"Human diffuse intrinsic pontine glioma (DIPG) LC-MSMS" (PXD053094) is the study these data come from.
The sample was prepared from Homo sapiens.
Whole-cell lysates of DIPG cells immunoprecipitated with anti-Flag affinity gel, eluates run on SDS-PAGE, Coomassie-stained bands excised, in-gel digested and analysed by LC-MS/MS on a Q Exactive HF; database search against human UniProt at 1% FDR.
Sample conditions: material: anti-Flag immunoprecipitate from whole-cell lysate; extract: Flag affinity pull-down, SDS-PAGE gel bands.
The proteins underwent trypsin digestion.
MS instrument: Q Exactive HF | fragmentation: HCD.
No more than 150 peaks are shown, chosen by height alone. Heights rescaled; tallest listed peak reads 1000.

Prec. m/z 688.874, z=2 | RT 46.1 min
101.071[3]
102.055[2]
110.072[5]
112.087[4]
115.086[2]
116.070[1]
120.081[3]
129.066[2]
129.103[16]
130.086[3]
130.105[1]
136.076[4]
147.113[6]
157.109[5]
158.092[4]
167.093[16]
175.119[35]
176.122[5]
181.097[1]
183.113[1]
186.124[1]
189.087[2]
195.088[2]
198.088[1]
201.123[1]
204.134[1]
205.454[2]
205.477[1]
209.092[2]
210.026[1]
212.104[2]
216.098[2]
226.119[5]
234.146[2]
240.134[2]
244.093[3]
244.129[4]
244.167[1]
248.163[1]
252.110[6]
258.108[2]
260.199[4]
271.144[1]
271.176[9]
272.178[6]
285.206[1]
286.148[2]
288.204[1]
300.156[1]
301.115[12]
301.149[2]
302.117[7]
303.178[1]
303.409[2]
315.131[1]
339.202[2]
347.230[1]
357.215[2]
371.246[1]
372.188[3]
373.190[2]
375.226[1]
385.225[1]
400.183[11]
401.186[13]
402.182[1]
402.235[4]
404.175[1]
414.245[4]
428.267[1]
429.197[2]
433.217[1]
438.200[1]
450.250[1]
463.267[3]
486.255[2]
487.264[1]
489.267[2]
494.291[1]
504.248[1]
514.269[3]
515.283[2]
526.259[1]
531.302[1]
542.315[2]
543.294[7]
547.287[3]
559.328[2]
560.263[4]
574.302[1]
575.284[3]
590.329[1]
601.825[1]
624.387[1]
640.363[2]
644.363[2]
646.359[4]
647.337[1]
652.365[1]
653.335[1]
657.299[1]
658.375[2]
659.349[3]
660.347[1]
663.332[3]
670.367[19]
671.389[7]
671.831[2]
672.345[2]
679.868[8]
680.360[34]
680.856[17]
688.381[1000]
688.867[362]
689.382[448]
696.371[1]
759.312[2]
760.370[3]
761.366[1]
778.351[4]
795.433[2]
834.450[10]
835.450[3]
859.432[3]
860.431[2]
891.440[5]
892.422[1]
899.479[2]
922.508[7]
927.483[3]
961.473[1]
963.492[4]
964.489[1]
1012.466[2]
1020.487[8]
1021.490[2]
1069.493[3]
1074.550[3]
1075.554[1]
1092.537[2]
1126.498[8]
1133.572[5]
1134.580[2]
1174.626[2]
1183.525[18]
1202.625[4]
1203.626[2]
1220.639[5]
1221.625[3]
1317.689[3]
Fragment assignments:
  175.119 y1 +R
  303.178 y2 +Q
  450.250 y3 +F
  834.450 y7
  963.492 y8 +E
  1092.537 y9 +E
  1220.639 y10 +K
  285.206 b2 +RK
  414.245 b3 +E
  543.294 b4 +E
  927.483 b8
  1074.550 b9 +F
  1202.625 b10 +Q
  601.825 b10(2+)
  157.109 y1-18
  158.092 y1-17
  286.148 y2-17
  433.217 y3-17
  526.259 b4-17
  1174.626 a10
  679.868 parent-18(2+)
  680.360 parent-17(2+)
  688.867 parent(2+)
  101.071 immonium Q
  102.055 immonium E
  112.087 immonium R-17
  120.081 immonium F
  176.122 y1 13C
  835.450 y7 13C
  964.489 y8 13C
  1075.554 b9 13C
  1203.626 b10 13C
Matches:
#1 RKEEPSSIFQR [99%]
Modifications: none; Molecular formula: C59H97N19O19; Calculated monoisotopic mass: 1375.7208 Da; Intensity explained: 22%; Source protein: Mediator of RNA polymerase II transcription subunit 6 (MED6, O75586); Position in protein: 164-174; Measured neutral mass: 1375.733 Da; Residues whose order the peaks leave open: P5-I8